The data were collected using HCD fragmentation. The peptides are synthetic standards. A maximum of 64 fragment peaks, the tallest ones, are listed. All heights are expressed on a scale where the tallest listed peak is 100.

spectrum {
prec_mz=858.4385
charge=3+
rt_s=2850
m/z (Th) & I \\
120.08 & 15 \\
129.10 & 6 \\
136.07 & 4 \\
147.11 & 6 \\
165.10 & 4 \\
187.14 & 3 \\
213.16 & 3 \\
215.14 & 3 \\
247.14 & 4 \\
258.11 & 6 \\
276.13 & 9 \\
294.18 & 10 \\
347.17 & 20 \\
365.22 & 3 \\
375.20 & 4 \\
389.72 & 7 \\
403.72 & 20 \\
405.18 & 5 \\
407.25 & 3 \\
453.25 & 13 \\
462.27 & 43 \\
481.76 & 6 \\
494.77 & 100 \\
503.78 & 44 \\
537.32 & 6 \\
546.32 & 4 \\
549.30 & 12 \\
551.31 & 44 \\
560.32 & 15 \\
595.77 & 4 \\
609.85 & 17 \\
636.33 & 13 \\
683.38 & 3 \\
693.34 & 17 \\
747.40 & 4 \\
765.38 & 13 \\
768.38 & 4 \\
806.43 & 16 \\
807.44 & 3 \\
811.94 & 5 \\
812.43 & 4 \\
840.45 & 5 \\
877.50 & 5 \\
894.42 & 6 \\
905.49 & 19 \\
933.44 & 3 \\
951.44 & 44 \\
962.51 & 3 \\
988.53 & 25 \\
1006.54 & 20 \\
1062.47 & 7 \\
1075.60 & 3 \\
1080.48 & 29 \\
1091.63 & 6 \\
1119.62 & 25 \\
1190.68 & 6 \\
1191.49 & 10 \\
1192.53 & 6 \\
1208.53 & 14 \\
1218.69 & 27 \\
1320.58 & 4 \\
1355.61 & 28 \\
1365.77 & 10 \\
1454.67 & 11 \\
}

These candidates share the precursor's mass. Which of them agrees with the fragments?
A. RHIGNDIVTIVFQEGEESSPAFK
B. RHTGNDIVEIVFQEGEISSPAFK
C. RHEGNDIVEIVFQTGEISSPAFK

Candidate A: RHIGNDIVTIVFQEGEESSPAFK. A count of matched b and y ions gives 31 for A, 6 for B and 6 for C.

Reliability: almost certain
Fragment matches: {"147.11": "y1", "294.18": "y2", "365.22": "y3", "462.27": "y4", "549.30": "y5", "636.33": "y6", "765.38": "y7", "894.42": "y8", "951.44": "y9", "1080.48": "y10", "1208.53": "y11", "1355.61": "y12", "1454.67": "y13", "407.25": "b3", "693.34": "b6", "347.17": "b6^2", "806.43": "b7", "403.72": "b7^2", "905.49": "b8", "453.25": "b8^2", "1006.54": "b9", "503.78": "b9^2", "1119.62": "b10", "560.32": "b10^2", "1218.69": "b11", "609.85": "b11^2", "1365.77": "b12", "683.38": "b12^2", "747.40": "b13^2", "811.94": "b14^2", "840.45": "b15^2", "129.10": "y1-H2O", "933.44": "y9-H2O", "1062.47": "y10-H2O", "595.77": "y11-H2O^2", "988.53": "b9-H2O", "494.77": "b9-H2O^2", "551.31": "b10-H2O^2", "877.50": "a8", "1091.63": "a10", "187.14": "int(TI-CO)", "213.16": "int(IV)", "215.14": "int(TI)", "247.14": "int(VF)", "258.11": "int(QE)", "276.13": "int(FQ)", "375.20": "int(VFQ)", "405.18": "int(FQE)", "120.08": "F immonium"}